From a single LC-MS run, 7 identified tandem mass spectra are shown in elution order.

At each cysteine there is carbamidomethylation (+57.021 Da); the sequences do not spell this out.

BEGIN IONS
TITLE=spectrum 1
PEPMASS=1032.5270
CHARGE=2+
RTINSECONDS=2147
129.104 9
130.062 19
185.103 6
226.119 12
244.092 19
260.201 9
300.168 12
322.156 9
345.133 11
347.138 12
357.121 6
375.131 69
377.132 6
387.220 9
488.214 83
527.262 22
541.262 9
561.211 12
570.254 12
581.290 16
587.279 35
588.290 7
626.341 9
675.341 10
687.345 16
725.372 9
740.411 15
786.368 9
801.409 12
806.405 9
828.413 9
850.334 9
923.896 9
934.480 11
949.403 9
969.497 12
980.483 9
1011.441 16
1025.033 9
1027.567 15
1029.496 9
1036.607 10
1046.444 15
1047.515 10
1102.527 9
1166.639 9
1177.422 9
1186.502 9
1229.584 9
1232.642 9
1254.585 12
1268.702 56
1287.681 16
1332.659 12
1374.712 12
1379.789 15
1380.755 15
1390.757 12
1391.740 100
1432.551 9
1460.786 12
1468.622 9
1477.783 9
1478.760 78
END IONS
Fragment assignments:
* 1036.61 = y9
* 1390.76 = y12
* 1477.78 = y13
* 244.09 = b2
* 375.13 = b3
* 488.21 = b4
* 587.28 = b5
* 357.12 = b3-18
* 570.25 = b5-17
* 1011.44 = b9-17
* 347.14 = a3
Candidate: [Acetyl]-SNMLVSPQEANLLVQNHK
Estimated probability: 90%
Elemental formula: C88H146N26O29S
Monoisotopic mass: 2063.0470 Da
Mass error: -3.6 ppm
Intensity explained: 26%
From protein: Cysteine proteinase inhibitor 5-like (E5676_scaffold48614G00010, A0A5A7UB42)
Taxon: Cucumis melo

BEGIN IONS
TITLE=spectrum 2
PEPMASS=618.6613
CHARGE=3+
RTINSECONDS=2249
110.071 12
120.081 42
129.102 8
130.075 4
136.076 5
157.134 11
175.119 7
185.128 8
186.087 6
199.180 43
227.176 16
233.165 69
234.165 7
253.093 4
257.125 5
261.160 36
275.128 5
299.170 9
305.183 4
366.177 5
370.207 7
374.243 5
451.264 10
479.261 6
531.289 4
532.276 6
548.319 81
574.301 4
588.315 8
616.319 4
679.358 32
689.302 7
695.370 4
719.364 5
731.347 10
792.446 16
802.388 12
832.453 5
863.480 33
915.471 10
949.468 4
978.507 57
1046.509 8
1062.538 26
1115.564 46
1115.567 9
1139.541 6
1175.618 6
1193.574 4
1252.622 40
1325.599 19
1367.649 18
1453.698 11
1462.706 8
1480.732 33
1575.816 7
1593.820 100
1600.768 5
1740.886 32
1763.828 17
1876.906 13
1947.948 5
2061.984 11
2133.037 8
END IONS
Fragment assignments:
* 175.12 = y1
* 451.26 = y3
* 548.32 = y4
* 679.36 = y5
* 792.45 = y6
* 863.48 = y7
* 978.51 = y8
* 1115.57 = y9
* 1252.62 = y10
* 1367.65 = y11
* 1480.73 = y12
* 1593.82 = y13
* 1740.89 = y14
* 261.16 = b2
* 374.24 = b3
* 370.21 = b6(2+)
* 1062.54 = b9
* 1175.62 = b10
* 588.32 = b10(2+)
* 531.29 = y4-17
* 1575.82 = y13-18
* 233.17 = a2
* 157.13 = internal AL-28
* 185.13 = internal AL
* 253.09 = internal DH
* 366.18 = internal LDH
* 479.26 = internal ILDH
* 110.07 = immonium H
* 120.08 = immonium F
* 136.08 = immonium Y
Candidate: LFILDHHDALMPYLR
Estimated probability: 99%
Elemental formula: C87H132N22O21S
Monoisotopic mass: 1852.9658 Da
Mass error: -2.0 ppm
Intensity explained: 68%
Probable second peptide in the scan: LILANALYFKGEWEEKFDASK (4+), giving b2 227.18, y3 305.18, y6 695.37, y9 1139.54, y11 1325.60, y12 1453.70, y13 1600.77, y14 1763.83, y15 1876.91, y16 1947.95, y17 2061.98, y18 2133.04

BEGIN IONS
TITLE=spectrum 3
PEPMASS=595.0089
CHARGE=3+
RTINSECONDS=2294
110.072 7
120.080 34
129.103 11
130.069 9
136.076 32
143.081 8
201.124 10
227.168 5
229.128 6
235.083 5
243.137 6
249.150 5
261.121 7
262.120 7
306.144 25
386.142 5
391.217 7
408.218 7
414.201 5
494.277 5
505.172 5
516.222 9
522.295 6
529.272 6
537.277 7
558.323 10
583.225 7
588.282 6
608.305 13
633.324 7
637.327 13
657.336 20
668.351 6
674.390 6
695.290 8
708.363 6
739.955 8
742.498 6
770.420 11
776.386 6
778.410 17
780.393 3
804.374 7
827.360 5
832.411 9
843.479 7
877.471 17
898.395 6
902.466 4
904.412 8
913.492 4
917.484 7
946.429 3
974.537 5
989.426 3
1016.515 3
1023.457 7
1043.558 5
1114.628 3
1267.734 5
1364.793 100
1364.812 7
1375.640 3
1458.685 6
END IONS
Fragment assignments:
* 742.50 = y7
* 1267.73 = y12
* 1364.79 = y13
* 143.08 = b2
* 306.14 = b3
* 674.39 = y13-17(2+)
* 136.08 = immonium Y
Candidate: AAYLPPVEEAAIAALKR
Estimated probability: 90%
Elemental formula: C82H135N21O23
Monoisotopic mass: 1782.0040 Da
Mass error: +0.5 ppm
Intensity explained: 29%
From protein: Elongation factor 1-gamma-like (E5676_scaffold14G00810, A0A5D3DRU3)
Taxon: Cucumis melo

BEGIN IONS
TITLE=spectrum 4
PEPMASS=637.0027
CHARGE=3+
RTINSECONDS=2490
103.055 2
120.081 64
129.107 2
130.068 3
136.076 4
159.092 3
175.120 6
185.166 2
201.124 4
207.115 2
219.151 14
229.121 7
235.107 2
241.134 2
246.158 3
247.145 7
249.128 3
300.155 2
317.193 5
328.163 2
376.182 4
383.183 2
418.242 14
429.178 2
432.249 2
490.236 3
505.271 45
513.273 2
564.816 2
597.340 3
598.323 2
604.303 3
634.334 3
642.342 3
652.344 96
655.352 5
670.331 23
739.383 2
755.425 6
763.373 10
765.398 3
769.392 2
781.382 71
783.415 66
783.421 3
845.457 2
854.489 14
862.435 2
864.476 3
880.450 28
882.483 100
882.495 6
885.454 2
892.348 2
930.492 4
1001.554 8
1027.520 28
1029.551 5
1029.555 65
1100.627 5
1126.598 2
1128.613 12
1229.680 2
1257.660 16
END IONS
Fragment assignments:
* 175.12 = y1
* 246.16 = y2
* 317.19 = y3
* 418.24 = y4
* 505.27 = y5
* 652.34 = y6
* 781.38 = y7
* 880.45 = y8
* 1027.52 = y9
* 1126.60 = y10
* 670.33 = b5
* 783.42 = b6
* 882.48 = b7
* 1029.55 = b8
* 1128.61 = b9
* 564.82 = b9(2+)
* 1257.66 = b10
* 634.33 = y6-18
* 763.37 = y7-18
* 862.44 = y8-18
* 241.13 = b2-17
* 765.40 = b6-18
* 864.48 = b7-18
* 755.43 = a6
* 854.49 = a7
* 1001.55 = a8
* 1100.63 = a9
* 207.12 = internal FS-28
* 219.15 = internal VF-28
* 235.11 = internal FS
* 247.15 = internal VF
* 120.08 = immonium F
* 159.09 = immonium W
Candidate: TRWPELVFVEFSTAAR
Estimated probability: 99%
Elemental formula: C89H133N23O24
Monoisotopic mass: 1907.9894 Da
Mass error: -1.6 ppm
Intensity explained: 82%
From protein: Protease inhibitor protein (E5676_scaffold434G001250, A0A5A7U4U0)
Taxon: Cucumis melo

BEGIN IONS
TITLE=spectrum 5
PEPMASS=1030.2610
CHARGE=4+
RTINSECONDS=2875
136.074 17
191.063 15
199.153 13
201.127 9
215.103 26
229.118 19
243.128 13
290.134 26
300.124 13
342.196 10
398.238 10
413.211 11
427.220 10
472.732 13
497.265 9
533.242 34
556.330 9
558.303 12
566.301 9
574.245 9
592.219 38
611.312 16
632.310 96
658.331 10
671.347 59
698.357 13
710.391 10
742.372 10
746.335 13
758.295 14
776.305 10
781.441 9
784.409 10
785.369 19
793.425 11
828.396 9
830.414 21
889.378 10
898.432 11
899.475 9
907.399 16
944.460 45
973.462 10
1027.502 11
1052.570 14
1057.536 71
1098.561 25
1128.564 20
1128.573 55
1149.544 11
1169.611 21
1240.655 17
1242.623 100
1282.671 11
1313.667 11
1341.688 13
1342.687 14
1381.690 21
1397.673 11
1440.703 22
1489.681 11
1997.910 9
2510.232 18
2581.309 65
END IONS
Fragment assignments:
* 191.06 = y2
* 290.13 = y3
* 533.24 = b4
* 632.31 = b5
* 830.41 = b7
* 944.46 = b9
* 472.73 = b9(2+)
* 1057.54 = b10
* 1128.57 = b11
* 1242.62 = b12
* 1341.69 = b13
* 671.35 = b13(2+)
* 742.37 = b15(2+)
* 2510.23 = b24
* 2581.31 = b25
* 1440.70 = b28(2+)
* 698.36 = b14-17(2+)
* 215.10 = internal DV
* 229.12 = internal EV
* 398.24 = internal LANV
* 592.22 = internal PSDYE
* 136.07 = immonium Y
* 1342.69 = b13 isotope
Candidate: FRNDVPTGGLANVAATVINLHGYEAPSDYETTLIEVVDG
Estimated probability: 90%
Elemental formula: C182H281N47O62
Monoisotopic mass: 4117.0280 Da
Mass error: -3.2 ppm
Intensity explained: 61%
From protein: 2,3-bisphosphoglycerate-independent phosphoglycerate mutase (E5676_scaffold287G00490, A0A5A7SM25)
Taxon: Cucumis melo

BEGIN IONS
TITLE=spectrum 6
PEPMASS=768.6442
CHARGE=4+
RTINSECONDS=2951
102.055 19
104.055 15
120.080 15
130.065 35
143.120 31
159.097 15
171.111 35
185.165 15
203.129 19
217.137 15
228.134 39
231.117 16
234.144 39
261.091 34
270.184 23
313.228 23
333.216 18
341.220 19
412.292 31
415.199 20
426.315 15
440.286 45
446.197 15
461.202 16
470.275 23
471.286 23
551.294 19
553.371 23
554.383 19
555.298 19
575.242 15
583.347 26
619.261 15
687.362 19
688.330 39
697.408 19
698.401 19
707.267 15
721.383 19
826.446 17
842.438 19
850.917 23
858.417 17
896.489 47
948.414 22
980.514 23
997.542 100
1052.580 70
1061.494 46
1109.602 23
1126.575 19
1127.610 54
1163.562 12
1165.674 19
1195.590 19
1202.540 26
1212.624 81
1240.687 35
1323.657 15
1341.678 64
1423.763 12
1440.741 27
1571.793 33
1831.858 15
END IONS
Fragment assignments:
* 234.14 = y2
* 333.22 = y3
* 470.28 = y4
* 583.35 = y5
* 697.41 = y6
* 896.49 = y8
* 997.54 = y9
* 1212.62 = y11
* 1341.68 = y12
* 1440.74 = y13
* 1571.79 = y14
* 850.92 = y15(2+)
* 1831.86 = y16
* 171.11 = b2
* 228.13 = b3
* 341.22 = b4
* 440.29 = b5
* 553.37 = b6
* 1127.61 = b12
* 1240.69 = b13
* 980.51 = y9-17
* 1195.59 = y11-17
* 1323.66 = y12-18
* 1052.58 = b11-18
* 1109.60 = b12-18
* 143.12 = a2
* 412.29 = a5
* 231.12 = internal MV
* 261.09 = internal ME
* 461.20 = internal PFSE
* 575.24 = internal PFSEGG
* 102.06 = immonium E
* 104.06 = immonium M
* 120.08 = immonium F
Candidate: GLGLVLPFSEGGLMEMVESQTAQNLHVSK
Estimated probability: 99%
Elemental formula: C134H219N35O43S2
Monoisotopic mass: 3070.5467 Da
Mass error: +0.3 ppm
Intensity explained: 64%
From protein: Serpin-ZX (E6C27_scaffold82G006250, A0A5A7VDL5)
Taxon: Cucumis melo

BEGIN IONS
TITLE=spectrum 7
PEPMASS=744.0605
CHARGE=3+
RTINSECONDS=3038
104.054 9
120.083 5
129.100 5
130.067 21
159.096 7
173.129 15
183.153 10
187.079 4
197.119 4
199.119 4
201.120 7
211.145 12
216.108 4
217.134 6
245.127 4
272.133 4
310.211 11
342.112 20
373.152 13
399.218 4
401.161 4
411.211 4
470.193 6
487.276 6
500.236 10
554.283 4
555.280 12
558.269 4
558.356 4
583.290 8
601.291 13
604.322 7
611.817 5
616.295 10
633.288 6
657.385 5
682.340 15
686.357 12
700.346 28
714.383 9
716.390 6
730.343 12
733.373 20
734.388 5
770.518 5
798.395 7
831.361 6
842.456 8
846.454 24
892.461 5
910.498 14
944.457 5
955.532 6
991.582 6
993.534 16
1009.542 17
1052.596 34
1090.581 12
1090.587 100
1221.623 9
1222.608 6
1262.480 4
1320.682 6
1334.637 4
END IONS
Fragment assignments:
* 604.32 = y5
* 733.37 = y6
* 846.45 = y7
* 993.53 = y8
* 1090.58 = y9
* 1221.62 = y10
* 1320.68 = y11
* 201.12 = b2
* 601.29 = b6
* 700.35 = b7
* 910.50 = b9
* 1009.54 = b10
* 129.10 = y1-18
* 470.19 = b5-18
* 682.34 = b7-18
* 892.46 = b9-18
* 173.13 = a2
* 310.21 = internal IVP
* 616.30 = internal PFIEE
* 730.34 = internal PFIEEN
* 104.05 = immonium M
* 120.08 = immonium F
Candidate: TVGDDIVPLVMPFIEENITK
Estimated probability: 99%
Elemental formula: C101H164N22O32S
Monoisotopic mass: 2229.1603 Da
Mass error: -0.3 ppm
Intensity explained: 39%

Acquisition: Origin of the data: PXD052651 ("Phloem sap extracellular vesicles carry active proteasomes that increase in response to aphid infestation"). Species sampled: Cucumis melo var. momordica. The study characterises the proteome of extracellular vesicles isolated from melon phloem sap and asks how it changes in response to aphid infestation. Vesicle samples from aphid-infested and non-infested plants were analysed; each run holds two pooled samples, with two runs per condition. Phloem sap EVs purified, processed by automated SP3 on carboxylate magnetic beads, trypsin digested; nanoLC C18 60 min gradient on TripleTOF 6600plus, data-dependent acquisition. Sample conditions: material: phloem sap extracellular vesicles. The peptides result from digestion with trypsin. These spectra were measured on TripleTOF 5600.